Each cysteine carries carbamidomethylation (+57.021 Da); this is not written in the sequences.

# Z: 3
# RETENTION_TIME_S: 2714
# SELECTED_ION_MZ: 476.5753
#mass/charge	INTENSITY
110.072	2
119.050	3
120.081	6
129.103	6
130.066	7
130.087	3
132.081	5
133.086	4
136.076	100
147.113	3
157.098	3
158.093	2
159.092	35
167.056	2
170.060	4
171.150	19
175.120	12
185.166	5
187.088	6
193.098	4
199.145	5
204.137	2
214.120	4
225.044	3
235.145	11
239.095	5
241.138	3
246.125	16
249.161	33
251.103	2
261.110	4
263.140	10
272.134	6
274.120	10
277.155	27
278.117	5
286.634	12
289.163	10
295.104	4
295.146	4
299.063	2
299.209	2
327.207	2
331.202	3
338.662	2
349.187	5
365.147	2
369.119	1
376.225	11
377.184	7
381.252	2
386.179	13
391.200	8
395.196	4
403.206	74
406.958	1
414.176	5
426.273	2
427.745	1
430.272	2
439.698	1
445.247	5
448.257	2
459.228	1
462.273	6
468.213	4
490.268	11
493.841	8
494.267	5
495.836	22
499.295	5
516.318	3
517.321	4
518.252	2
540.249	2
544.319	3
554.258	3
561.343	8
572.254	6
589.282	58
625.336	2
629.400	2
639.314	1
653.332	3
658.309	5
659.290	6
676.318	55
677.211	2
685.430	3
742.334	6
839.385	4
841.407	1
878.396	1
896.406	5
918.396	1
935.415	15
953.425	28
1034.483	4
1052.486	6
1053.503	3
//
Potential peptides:
1. IYVVGGYSWNNR [very strong, 99%]
PTMs: none
Error: +3.3 ppm
Bond coverage: 10 of 11
Observed mass: 1426.704 Da
Peaks accounted for:
immonium Y	136.076
y_3	403.206
y_4	589.282
y_5	676.318
immonium W	159.092
a_2	249.161
y_8	953.425
b_2	277.155
int VV-CO	171.150
int SW-CO	246.125
y_8-H2O	935.415
y_3-NH3	386.179
y_4-NH3(2+)	286.634
y_1	175.120
int YV-CO	235.145
b_3	376.225
y_2	289.163
int YV	263.140
int SW	274.120
int VGGY	377.184
int VG-CO	129.103
y_9	1052.486
y_4-NH3	572.254
y_2-NH3	272.134
y_5-NH3	659.290
int VV	199.145
y_5-H2O	658.309
y_7	896.406
y_9-H2O	1034.483
y_4(2+)	295.146
int VGG	214.120
y_6	839.385
y_8-H2O(2+)	468.213
int VG	157.098
y_5(2+)	338.662
int GGYS	365.147
y_1-NH3	158.093
int YS	251.103
y_7-H2O	878.396
y_7-H2O(2+)	439.698

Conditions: Sample species: Homo sapiens. The proteins had been digested by trypsin. Fragmentation was done with HCD.